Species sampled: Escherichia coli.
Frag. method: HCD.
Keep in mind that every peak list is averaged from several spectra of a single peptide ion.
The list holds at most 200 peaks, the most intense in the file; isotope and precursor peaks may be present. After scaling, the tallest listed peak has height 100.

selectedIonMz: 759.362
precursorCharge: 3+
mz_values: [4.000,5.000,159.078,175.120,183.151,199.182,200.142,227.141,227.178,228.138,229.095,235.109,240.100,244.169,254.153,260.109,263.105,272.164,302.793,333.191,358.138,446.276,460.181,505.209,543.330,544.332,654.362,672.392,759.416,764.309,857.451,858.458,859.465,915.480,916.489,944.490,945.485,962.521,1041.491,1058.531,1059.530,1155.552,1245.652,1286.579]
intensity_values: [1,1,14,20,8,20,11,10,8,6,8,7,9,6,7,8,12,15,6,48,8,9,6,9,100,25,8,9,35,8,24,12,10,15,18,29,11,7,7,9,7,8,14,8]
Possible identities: {"FDGNAC(cam)VLLNNNSE(cam)QPIGTR": 0.99}
Modified residues: carbamidomethylation on C6 and carbamidomethylation on E14; Formula: C94H150N30O34S; Monoisotopic mass: 2275.0651 Da; Order taken from the database: F1-D2, G3-A5, C6-V7, L8-N11, E14-Q15, G18-T19
Peak assignments: 543.330 is y5, 333.191 is y3, 944.490 is y8, 544.332 is y5 iso1, 857.451 is y7, 199.182 is int LL-CO, 175.120 is y1, 272.164 is int IGT, 159.078 is int GT, 263.105 is b2, 858.458 is y7 iso1, 945.485 is y8 iso1, 200.142 is int LN-CO, 859.465 is y7 iso2, 1058.531 is y9, 505.209 is b5, 446.276 is y4, 358.138 is int DGNA, 1155.552 is y10-NH3, 229.095 is int NN, 764.309 is b7, 260.109 is int C(cam)V, 654.362 is y6-NH3, 227.178 is int LL, 254.153 is int IGT-H2O, 1059.530 is y9 iso1, 235.109 is a2, 228.138 is int LN